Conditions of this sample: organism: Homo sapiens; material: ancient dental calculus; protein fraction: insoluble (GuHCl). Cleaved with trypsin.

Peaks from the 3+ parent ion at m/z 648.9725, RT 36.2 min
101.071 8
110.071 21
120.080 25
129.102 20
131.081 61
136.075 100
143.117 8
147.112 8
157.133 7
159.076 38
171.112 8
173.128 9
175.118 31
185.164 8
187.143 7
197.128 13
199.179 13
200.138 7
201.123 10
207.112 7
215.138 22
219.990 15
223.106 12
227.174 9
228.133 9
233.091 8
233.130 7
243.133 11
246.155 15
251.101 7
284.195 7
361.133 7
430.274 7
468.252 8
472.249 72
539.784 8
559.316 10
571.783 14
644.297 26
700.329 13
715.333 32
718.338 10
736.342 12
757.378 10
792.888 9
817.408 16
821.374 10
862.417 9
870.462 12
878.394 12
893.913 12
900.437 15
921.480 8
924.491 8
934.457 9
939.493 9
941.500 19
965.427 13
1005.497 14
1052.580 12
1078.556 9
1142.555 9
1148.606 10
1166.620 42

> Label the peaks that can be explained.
{"101.07": "immonium Q", "136.08": "immonium Y", "175.12": "y1", "197.13": "b2-CH4SO", "233.13": "a2", "246.16": "y2", "472.25": "y4", "644.30": "y6", "700.33": "b6-H2O", "715.33": "y7", "718.34": "b6", "817.41": "b7", "878.39": "y8", "965.43": "y9"}

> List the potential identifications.
M(+15.99)IQESLVYSYAGDPEAR, 99%

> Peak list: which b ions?
b6 and b7.

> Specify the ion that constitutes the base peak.
For m/z 136.075, the assignment is immonium Y: the immonium ion of tyrosine.

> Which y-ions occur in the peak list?
y1, y2, y4, y6, y7, y8 and y9.

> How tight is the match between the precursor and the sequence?
The calculated m/z comes out at 648.9718, for an error of +1.1 ppm.